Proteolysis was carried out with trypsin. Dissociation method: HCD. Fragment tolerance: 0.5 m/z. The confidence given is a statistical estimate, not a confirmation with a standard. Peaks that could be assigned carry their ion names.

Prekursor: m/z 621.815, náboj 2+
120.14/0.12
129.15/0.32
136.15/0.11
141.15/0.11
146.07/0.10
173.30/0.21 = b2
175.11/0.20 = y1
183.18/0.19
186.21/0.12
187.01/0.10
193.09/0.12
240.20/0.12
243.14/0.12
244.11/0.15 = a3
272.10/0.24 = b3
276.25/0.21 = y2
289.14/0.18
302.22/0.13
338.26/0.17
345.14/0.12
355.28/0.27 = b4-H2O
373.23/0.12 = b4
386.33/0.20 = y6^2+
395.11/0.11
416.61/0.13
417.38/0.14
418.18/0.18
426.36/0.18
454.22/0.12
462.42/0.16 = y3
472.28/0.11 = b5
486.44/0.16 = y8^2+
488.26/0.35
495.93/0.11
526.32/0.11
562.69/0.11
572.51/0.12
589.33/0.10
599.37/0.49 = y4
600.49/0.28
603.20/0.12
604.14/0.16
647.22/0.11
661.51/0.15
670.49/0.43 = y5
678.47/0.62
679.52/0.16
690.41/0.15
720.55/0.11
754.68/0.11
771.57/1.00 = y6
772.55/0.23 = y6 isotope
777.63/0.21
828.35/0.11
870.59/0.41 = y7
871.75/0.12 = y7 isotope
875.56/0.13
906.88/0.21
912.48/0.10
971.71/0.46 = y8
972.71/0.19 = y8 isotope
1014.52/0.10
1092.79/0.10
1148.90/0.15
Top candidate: GDVTVTAHWTR
Estimated confidence: very high, 99%
Alternatives: none in contention
Mods: none
Formula: C54H83N17O17
Calculated monoisotopic mass: 1241.6153 Da
Backbone bonds with an ion: 9 of 10
From protein: DNA-directed RNA polymerase subunit beta' (rpoC, Q9RVW0)
Location: 348-358
Protein's organism: Deinococcus radiodurans
Observed mass: 1241.615 Da